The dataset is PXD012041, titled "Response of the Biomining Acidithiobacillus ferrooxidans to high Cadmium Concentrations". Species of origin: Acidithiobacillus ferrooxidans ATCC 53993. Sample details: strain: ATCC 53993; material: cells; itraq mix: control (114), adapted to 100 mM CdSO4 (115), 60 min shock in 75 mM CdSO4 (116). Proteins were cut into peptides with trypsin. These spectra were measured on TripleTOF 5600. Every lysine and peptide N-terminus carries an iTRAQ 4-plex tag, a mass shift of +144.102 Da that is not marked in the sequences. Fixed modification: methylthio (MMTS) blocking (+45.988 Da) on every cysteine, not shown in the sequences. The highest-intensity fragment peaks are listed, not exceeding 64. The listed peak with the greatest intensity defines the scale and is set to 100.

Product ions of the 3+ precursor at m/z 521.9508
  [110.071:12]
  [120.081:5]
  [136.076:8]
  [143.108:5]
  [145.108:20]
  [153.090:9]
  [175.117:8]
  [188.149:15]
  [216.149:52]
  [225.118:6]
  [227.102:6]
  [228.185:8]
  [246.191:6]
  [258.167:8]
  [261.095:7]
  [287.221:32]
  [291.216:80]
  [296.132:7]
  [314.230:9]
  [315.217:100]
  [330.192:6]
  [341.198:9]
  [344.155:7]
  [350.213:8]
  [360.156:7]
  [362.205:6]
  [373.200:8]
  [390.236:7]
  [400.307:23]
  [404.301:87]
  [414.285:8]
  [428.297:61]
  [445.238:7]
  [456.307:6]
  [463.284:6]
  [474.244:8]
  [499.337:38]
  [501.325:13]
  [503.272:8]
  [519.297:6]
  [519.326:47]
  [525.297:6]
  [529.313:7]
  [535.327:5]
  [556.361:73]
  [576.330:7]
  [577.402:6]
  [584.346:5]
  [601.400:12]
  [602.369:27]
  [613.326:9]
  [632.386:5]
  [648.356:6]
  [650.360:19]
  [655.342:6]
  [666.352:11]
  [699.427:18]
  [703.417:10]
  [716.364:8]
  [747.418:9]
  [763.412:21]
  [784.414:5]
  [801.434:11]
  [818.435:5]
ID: AVIAGMNPM(ox)DLK
Posterior probability: 80%
Lower-ranked matches: AVIAGM(ox)NPMDLK - 15%
Positional isomers that this scan does not fully resolve.
From protein: Chaperonin GroEL (groEL, B5EN19)
Position in protein: 106-117
Protein's organism: Acidithiobacillus ferrooxidans
Observed mass: 1562.831 Da
Explained peaks for the leading candidate: 145.11 = whole tag; 188.15 = a1; 216.15 = b1; 287.22 = a2; 291.22 = y1; 315.22 = b2; 373.20 = y5-H2O^2; 400.31 = a3; 404.30 = y2; 428.30 = b3; 499.34 = b4; 519.33 = y3; 556.36 = b5; 602.37 = y4-CH4SO; 648.36 = y4-H2O; 666.35 = y4; 763.41 = y5; 784.41 = b7-NH3; 801.43 = b7